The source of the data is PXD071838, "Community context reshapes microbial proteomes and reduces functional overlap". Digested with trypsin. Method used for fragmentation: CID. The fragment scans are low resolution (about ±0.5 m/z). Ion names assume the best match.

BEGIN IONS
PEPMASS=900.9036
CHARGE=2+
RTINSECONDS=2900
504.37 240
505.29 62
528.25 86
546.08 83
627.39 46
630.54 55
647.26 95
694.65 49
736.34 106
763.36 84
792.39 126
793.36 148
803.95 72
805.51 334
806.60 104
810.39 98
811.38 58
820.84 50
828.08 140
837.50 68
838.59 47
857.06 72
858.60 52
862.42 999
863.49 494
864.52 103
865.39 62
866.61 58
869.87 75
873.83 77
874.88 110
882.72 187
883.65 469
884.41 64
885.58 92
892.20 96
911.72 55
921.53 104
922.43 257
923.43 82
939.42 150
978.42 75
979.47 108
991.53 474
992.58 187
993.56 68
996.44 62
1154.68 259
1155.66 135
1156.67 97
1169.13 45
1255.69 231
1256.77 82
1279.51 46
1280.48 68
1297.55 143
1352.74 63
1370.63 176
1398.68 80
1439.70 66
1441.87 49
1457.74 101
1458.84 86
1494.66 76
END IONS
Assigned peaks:
y8 862.42
y8 iso1 863.49
y9 991.53
y7 805.51
y10 1154.68
b9-NH3 922.43
y4 504.37
y11 1255.69
y9 iso1 992.58
y12 1370.63
b9 939.42
b8-NH3 793.36
b13 1297.55
y15-H2O++ 828.08
y10 iso1 1155.66
b8-H2O 792.39
b10-NH3 979.47
y7 iso1 806.60
y13 1457.74
b8 810.39
p-H2O++ 892.20
b7 647.26
y13 iso1 1458.84
b6-H2O 528.25
b9-NH3 iso1 923.43
y11 iso1 1256.77
b14 1398.68
b15-NH3 1494.66
b10-H2O 978.42
b13-NH3 1280.48
y13-H2O 1439.70
y12-H2O 1352.74
b10 996.44
y4 iso1 505.29
b8 iso1 811.38
b13-H2O 1279.51
Candidate sequences:
* AGNTSDTYEGPGFTIDR: 0.99
Mods: none | Theoretical neutral mass: 1799.7962 Da | Explained intensity: 71% | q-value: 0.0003